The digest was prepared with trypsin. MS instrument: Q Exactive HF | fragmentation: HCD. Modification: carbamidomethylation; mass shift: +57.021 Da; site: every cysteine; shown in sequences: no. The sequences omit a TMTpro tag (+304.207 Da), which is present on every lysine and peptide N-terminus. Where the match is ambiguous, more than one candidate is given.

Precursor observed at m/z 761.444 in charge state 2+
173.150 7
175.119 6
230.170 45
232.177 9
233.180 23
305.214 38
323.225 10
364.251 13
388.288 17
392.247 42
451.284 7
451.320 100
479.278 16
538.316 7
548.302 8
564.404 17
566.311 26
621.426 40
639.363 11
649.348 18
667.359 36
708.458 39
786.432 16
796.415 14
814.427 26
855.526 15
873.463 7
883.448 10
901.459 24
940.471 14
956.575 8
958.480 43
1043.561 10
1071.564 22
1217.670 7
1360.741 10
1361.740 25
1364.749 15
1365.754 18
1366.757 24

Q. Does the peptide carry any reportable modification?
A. No, none to report.

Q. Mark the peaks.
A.
451.320,y1
958.480,b7
392.247,b1
621.426,y3
708.458,y4
305.214,tag ion
667.359,b4
566.311,b3
814.427,b5
901.459,b6
1071.564,b8
649.348,b4-H2O
564.404,y2
479.278,b2
786.432,a5
855.526,y5
796.415,b5-H2O
940.471,b7-H2O
364.251,a1
639.363,a4
883.448,b6-H2O
956.575,y6
548.302,b3-H2O
538.316,a3
873.463,a6
451.284,a2

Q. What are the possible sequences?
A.
1) SSSTFSGIK [0.99]

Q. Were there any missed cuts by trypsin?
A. No, none.